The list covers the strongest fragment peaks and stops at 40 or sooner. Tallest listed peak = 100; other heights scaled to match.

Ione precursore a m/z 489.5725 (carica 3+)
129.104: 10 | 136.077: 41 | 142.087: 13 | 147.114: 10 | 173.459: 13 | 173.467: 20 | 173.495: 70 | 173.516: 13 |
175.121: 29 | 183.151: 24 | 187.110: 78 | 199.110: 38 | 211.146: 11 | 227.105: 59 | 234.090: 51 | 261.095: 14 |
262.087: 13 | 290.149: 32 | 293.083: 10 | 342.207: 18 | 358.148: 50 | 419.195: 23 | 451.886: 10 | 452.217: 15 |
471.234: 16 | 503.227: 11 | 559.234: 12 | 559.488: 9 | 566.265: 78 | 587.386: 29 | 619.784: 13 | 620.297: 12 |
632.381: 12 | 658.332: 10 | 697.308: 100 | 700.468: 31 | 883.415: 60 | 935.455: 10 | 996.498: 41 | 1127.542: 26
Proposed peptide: LPEMLK(+58.01)MFEDR
P(correct): 75%
Could also be: another sequence or form (prob. 25%)
Neutral mass: 1465.696 Da
Peak assignments: {"y5": 697.308, "y4": 566.265, "y6": 883.415, "int(PEM)": 358.148, "y7": 996.498, "y2": 290.149, "y1": 175.121, "y8": 1127.542, "a2": 183.151, "y3": 419.195, "b4": 471.234, "y10+++ M+1": 452.217, "y9-H2O++": 619.784, "b2": 211.146, "y10+++": 451.886}

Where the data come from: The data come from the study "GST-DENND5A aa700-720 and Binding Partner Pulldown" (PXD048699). Sample: Rattus norvegicus. E18 rat brain lysate (Triton X-100) incubated with GST-fusion protein on beads, eluted in Laemmli buffer, stacking-gel band, DTT/iodoacetic acid, trypsin; C18 nanoLC 2 h gradient, Orbitrap Fusion, HCD data-dependent top speed. The peptides come from proteins digested with trypsin. Measurements were performed with Orbitrap Fusion as the instrument.